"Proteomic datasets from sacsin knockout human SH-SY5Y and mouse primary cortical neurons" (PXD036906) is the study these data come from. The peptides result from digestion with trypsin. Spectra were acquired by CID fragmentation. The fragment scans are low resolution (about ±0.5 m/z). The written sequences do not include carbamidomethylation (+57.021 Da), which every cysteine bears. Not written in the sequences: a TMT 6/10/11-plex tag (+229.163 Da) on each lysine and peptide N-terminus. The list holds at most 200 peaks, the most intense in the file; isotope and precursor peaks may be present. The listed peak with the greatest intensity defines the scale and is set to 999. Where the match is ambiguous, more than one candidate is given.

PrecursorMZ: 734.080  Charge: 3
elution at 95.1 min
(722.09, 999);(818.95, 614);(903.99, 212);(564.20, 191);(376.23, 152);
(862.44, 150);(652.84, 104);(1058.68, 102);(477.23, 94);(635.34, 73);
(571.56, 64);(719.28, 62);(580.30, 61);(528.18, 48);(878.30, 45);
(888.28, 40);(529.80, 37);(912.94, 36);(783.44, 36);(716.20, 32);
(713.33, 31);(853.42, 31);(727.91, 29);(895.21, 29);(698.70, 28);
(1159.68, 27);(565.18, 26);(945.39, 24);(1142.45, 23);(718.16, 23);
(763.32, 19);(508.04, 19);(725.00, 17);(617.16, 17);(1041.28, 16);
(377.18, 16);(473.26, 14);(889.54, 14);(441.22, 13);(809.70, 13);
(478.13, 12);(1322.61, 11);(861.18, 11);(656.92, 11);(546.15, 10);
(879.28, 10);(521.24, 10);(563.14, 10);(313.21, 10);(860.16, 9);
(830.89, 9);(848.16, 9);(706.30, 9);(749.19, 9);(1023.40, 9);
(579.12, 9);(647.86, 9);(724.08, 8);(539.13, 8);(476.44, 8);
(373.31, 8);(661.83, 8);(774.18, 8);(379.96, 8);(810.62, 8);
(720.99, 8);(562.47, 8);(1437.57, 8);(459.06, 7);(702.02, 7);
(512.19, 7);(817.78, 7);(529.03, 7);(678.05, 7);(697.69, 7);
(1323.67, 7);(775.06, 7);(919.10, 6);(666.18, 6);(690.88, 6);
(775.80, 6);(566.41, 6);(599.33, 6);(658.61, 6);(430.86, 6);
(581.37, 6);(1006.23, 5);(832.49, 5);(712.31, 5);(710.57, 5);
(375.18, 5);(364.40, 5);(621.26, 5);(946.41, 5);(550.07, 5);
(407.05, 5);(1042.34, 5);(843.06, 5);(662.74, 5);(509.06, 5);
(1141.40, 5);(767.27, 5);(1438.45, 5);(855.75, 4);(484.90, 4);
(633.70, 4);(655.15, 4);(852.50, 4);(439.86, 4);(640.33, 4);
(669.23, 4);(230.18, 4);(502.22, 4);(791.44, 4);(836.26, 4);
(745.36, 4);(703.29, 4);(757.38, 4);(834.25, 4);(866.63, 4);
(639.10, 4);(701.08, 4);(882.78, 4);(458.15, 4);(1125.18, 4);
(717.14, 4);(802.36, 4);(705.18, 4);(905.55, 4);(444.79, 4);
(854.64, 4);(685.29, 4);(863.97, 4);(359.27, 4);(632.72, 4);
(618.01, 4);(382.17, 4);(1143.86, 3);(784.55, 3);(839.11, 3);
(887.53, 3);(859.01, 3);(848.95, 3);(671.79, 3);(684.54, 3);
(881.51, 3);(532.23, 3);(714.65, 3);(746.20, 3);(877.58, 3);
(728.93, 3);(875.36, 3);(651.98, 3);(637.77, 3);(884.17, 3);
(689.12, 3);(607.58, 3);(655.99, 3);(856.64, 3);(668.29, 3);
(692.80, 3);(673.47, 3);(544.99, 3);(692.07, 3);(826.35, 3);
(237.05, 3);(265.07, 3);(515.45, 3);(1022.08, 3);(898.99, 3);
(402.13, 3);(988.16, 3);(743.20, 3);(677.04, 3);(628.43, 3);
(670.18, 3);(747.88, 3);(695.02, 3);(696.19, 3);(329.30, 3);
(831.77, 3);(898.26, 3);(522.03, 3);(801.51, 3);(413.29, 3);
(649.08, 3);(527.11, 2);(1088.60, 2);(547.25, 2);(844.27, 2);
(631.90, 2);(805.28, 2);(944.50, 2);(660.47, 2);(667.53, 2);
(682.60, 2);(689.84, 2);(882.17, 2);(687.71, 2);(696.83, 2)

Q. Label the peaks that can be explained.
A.
376.23  y1
477.23  y2
564.20  y3
635.34  y4
878.30  y6
1142.45  y8
713.33  y11^2
718.16  b4
888.28  b6
945.39  b7
1058.68  b8
529.80  b8^2
1159.68  b9
580.30  b9^2
719.28  b11^2
783.44  b12^2
818.95  b13^2
862.44  b14^2
912.94  b15^2
652.84  b10-H2O^2
853.42  b14-H2O^2
903.99  b15-H2O^2
377.18  y1+i
478.13  y2+i
565.18  y3+i
879.28  y6+i
946.41  b7+i

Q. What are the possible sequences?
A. VELFGLGITYDQASTK (0.99)

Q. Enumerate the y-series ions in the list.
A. y1, y2, y3, y4, y6, y8 and y11.

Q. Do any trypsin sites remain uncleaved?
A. No.